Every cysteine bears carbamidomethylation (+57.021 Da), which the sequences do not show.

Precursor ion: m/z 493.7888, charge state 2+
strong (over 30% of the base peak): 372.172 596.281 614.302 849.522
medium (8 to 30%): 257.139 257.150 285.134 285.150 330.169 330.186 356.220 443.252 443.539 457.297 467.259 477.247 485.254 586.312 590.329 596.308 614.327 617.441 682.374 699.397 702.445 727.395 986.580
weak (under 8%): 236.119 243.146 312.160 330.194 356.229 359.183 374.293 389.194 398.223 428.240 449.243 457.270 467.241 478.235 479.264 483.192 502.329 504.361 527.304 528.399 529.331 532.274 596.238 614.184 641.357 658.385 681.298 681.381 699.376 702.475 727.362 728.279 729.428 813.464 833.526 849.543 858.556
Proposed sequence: HFSIELLK [95%]
Modified residues: none | Calculated mass: 985.5597 Da | Error: +3.4 ppm | Precursor neutral mass: 985.563 Da
Peak identities: 502.33 -> y(4); 702.45 -> y(6); 849.52 -> y(7); 285.13 -> b(2); 372.17 -> b(3); 485.25 -> b(4); 614.30 -> b(5); 727.40 -> b(6); 467.24 -> b(4)-H2O; 596.28 -> b(5)-H2O; 257.14 -> a(2); 986.58 -> precursor; 312.16 -> internal-SIE-H2O; 330.17 -> internal-SIE; 356.22 -> internal-IEL; 443.25 -> internal-SIEL

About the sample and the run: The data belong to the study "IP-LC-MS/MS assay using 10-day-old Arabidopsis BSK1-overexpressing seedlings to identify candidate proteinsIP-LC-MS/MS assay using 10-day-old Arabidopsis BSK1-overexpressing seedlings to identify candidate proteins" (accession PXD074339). The sample comes from Arabidopsis thaliana. Sample details: material: seedlings; time: 10 days; extract: anti-GFP immunoprecipitation. Digestion protease: trypsin. Which instrument and fragmentation? timsTOF Pro and CID.